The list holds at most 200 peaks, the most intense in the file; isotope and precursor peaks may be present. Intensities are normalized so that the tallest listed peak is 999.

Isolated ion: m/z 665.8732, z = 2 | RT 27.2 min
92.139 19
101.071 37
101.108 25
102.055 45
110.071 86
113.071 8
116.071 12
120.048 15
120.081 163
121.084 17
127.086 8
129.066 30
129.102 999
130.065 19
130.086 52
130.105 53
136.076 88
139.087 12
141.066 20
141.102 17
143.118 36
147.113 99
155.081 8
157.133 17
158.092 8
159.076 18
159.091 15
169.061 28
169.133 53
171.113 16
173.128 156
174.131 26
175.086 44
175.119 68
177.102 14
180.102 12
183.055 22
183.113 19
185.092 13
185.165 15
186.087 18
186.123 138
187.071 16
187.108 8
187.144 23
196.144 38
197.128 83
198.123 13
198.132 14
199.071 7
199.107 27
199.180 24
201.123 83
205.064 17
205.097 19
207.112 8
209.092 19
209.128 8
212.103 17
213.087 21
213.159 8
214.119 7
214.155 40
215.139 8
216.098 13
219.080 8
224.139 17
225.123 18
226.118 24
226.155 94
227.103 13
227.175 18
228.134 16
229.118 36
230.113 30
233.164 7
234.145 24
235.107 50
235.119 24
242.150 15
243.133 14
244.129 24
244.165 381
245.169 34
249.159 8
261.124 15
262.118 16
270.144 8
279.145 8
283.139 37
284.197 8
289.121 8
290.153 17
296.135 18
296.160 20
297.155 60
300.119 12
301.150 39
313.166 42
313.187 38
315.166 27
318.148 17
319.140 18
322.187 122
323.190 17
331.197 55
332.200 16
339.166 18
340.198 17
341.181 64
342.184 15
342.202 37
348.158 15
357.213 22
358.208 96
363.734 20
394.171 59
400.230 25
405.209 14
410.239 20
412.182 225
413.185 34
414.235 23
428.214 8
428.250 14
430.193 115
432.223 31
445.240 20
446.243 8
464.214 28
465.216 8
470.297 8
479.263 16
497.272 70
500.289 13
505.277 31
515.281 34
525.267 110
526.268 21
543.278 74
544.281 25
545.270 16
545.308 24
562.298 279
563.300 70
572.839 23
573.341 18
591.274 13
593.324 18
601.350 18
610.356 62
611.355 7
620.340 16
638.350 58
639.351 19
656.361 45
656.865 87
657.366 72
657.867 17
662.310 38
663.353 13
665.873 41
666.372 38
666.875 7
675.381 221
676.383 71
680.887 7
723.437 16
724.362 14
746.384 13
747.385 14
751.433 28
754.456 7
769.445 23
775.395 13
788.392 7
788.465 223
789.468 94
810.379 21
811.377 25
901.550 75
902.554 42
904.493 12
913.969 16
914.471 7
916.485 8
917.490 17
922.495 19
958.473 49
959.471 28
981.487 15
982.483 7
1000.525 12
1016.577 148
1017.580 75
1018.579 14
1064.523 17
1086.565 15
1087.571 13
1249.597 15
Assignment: EGKDILIGFNPK
Estimated confidence: 99%
Also possible: none
Modified residues: none; Chemical formula: C61H99N15O18; Monoisotopic mass: 1329.7293 Da; Backbone bonds with an ion: 11 of 11; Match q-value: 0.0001; Source protein: Beta sliding clamp (dnaN, C7GCK5); Residues whose order the peaks leave open: none
Interpreted peaks: y1 147.113, y2 244.165, y3 358.208, y4 505.277, y5 562.298, y6 675.381, y7 788.465, y8 901.550, y9 1016.577, y10^2 572.839, y11^2 601.350, b2 187.071, b3 315.166, b4 430.193, b5 543.278, b6 656.361, b7 769.445, y1-H2O 129.102, y1-NH3 130.086, y2-H2O 226.155, y3-H2O 340.198, y3-NH3 341.181, y5-NH3 545.270, b2-H2O 169.061, b3-H2O 297.155, b4-H2O 412.182, b5-H2O 525.267, b6-H2O 638.350, b7-H2O 751.433, a1 102.055, a2 159.076, a5 515.281, p-H2O^2 656.865, p^2 665.873, internal IG-CO 143.118, internal IG 171.113, internal GF-CO 177.102, internal GK 186.123, internal IL-CO 199.180, internal GF 205.097, internal NP 212.103, internal IL 227.175, internal DI 229.118, internal KD 244.129, internal FN 262.118, internal LIG 284.197, internal GKD 301.150, internal GFN 319.140, internal DIL 342.202, internal KDI 357.213, internal GKDI 414.235, internal IGFN 432.223, internal KDIL 470.297, K immonium 101.108, F immonium 120.081, F immonium iso1 121.084, y1-H2O iso1 130.105, y2 iso1 245.169, y3-NH3 iso1 342.184, b4-H2O iso1 413.185, b5-H2O iso1 526.268, b5 iso1 544.281, y5 iso1 563.300, y10^2 iso1 573.341, b6-H2O iso1 639.351, p-H2O^2 iso1 657.366, p-H2O^2 iso2 657.867, p^2 iso1 666.372, p^2 iso2 666.875, y6 iso1 676.383, y7 iso1 789.468, y8 iso1 902.554, y9 iso1 1017.580, y9 iso2 1018.579
Further peaks fit a co-eluting peptide: SIM(+15.99)GIM(+15.99)AFNPSK [z=2] - b2 201.123, y2 234.145, y3 331.197, b3 348.158, y4 445.240, y7 810.379

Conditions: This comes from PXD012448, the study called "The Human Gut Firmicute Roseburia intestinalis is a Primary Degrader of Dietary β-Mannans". Organism: Roseburia intestinalis L1-82. The sample: strain: L1-82; genome: PRJNA30005; medium: YCFA with 0.5% glucose; time: mid-exponential phase. The digesting enzyme was trypsin. The peptide ions were fragmented by HCD; the mass spectrometer was Q Exactive.